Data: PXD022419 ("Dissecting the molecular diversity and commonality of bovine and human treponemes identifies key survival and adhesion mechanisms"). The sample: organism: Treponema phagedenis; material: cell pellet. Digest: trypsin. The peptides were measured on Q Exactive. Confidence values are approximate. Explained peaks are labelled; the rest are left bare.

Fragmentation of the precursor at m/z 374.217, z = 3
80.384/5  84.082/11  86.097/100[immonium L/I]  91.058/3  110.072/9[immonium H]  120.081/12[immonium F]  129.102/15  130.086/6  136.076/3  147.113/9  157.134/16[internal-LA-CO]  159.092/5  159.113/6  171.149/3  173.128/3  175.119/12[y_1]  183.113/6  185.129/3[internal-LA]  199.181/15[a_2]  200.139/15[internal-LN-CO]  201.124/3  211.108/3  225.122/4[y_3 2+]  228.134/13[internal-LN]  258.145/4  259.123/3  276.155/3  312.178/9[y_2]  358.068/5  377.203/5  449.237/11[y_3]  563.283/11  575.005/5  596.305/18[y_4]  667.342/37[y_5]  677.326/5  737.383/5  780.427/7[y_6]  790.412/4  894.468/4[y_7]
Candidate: LLNLAFHHR
Conf.: 99%
Modified residues: none | Monoisotopic mass: 1119.6301 Da | Matched intensity: 68% | Backbone bonds with an ion: 7 of 8 | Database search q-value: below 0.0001